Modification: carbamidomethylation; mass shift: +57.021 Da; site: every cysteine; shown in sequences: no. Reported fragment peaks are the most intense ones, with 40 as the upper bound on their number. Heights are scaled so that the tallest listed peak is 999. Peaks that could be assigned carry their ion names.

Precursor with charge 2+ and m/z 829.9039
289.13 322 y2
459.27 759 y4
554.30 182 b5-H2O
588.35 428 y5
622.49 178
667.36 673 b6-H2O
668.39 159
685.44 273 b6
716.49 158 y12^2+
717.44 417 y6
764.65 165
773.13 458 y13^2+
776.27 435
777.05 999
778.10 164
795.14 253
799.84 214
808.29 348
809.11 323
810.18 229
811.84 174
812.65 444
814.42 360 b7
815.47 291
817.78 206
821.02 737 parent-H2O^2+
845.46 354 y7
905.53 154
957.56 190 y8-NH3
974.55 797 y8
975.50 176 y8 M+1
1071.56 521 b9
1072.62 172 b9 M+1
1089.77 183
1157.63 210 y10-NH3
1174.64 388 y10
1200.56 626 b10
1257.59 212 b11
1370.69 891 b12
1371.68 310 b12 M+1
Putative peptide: (carb)-AIEQSIEQEEGLNR
Estimated probability: 0.85
Modifications: carbamylation on the N-terminus | Chemical formula: C67H111N21O28 | Precursor mass error: +1.5 ppm | Explained intensity: 66% | Bond coverage: 10 of 13 | Taxon: Mus musculus

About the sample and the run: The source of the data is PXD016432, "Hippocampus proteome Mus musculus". Origin (species): Mus musculus. The protein sample was treated with trypsin for digestion. The instrument in this experiment was Orbitrap Fusion ETD; ions were fragmented by CID. Fragment m/z values are accurate only to about 0.5.